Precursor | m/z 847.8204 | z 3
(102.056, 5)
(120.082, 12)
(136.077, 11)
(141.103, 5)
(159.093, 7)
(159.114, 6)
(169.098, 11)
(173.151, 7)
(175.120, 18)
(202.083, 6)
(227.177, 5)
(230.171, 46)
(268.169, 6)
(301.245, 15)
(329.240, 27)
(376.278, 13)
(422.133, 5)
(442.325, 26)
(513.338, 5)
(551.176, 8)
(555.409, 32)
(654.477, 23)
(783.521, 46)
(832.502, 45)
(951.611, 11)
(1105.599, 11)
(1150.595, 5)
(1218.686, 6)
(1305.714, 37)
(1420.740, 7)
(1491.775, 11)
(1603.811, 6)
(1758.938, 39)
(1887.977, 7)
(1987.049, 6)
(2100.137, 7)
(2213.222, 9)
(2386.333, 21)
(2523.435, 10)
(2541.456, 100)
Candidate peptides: {"[+229.1629]-VLLVEPAVADSITGDK[+229.1629]WNR": "confident, 99%"}
PTMs: a TMT 6/10/11-plex tag on the N-terminus and a TMT 6/10/11-plex tag on K16 | Formula: C109[13C]8H191N27[15N]2O33 | Precursor error: +1.0 ppm | Bonds covered: 13 of 18 | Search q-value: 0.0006 | Neutral mass: 2540.439 Da | Order not shown by the fragments: P6-A7, T13-D15, K16-N18
Fragment matches: 102.056 (E immonium) | 141.103 (internal PA-CO) | 159.093 (W immonium) | 169.098 (internal PA) | 175.120 (y1) | 227.177 (internal LL) | 230.171 (cleaved tag) | 268.169 (internal PAV) | 301.245 (a1) | 329.240 (b1) | 442.325 (b2) | 555.409 (b3) | 654.477 (b4) | 783.521 (b5) | 832.502 (y4) | 951.611 (b7) | 1105.599 (y7) | 1218.686 (y8) | 1305.714 (y9) | 1420.740 (y10) | 1491.775 (y11) | 1758.938 (y14) | 1887.977 (y15) | 1987.049 (y16) | 2100.137 (y17) | 2213.222 (y18) | 2541.456 (precursor)

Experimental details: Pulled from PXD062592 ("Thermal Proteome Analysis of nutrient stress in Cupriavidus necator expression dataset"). Sample source (organism): Cupriavidus necator H16. Sample conditions: strain: H16; material: cells. Digestion was done with trypsin. Instrument | Q Exactive. Charge deconvolution was applied to those fragments whose charge was readable.